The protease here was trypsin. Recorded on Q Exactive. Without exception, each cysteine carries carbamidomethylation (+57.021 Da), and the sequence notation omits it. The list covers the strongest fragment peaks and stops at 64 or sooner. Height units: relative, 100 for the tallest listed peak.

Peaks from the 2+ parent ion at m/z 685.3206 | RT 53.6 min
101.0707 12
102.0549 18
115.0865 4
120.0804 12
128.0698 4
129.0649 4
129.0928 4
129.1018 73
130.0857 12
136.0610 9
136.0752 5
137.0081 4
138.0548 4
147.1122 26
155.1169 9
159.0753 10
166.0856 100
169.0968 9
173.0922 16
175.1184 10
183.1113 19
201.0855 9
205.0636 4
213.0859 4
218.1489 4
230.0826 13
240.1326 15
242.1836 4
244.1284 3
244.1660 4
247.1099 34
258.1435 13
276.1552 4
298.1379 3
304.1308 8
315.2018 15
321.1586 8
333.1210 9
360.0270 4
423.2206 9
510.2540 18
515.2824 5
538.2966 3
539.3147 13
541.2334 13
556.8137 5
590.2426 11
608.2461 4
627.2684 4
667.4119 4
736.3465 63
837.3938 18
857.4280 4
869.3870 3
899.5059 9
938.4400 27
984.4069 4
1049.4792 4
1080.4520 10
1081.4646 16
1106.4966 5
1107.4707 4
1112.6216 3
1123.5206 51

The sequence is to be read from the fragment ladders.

Neutral precursor mass: 1368.627 Da, from m/z 685.3206 at charge 2+.

y ions, from the C-terminus, starting at water plus a proton (19.018):
y1 147.1122: +128.0944 = K
y2 276.1552: +129.0430 = E
y3 423.2206: +147.0654 = F
y4 510.2540: +87.0334 = S
y6 736.3465: +226.0925 = perhaps E + P (order unknown)
y7 837.3938: +101.0473 = T
y8 938.4400: +101.0462 = T
y10 1123.5206: +185.0806 = perhaps A + N, or G + Q (order unknown)
From the last y ion to the intact peptide (MH+): 246.11 = perhaps M(+15.99) + V (order unknown)

Reading the b ions from the N-terminus, with a proton (1.007) as the start:
b2 247.1099: +246.1026 = perhaps M(+15.99) + V (order unknown)
b3 304.1308: +57.0209 = G

Joining the ladders at b 304.1308 and y 938.4400: 128.07 = Q

Reading, N- to C-terminus: (246.1026 Da)GQTT(226.0925 Da)SFEK (unresolved stretches are given as masses).

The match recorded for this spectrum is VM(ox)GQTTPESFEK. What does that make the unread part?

The gap of 246.1026 is VM(ox), calculated 246.104.
The gap of 226.0925 is PE, calculated 226.095.
Total: 1368.623 Da calculated, 1368.627 Da from the precursor.

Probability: 99%
Annotation:
129.1018 → y1-H2O
736.3465 → y6
1123.5206 → y10
247.1099 → b2
938.4400 → y8
147.1122 → y1
183.1113 → b2-CH4SO
102.0549 → imm(E)
837.3938 → y7
510.2540 → y4
240.1326 → b3-CH4SO
258.1435 → y2-H2O
101.0707 → imm(Q)
120.0804 → imm(F)
130.0857 → y1-NH3
590.2426 → int PESFE
423.2206 → y3
333.1210 → int M(ox)GQ
304.1308 → b3
1106.4966 → y10-NH3
1049.4792 → y9-NH3
627.2684 → y11-NH3^2
276.1552 → y2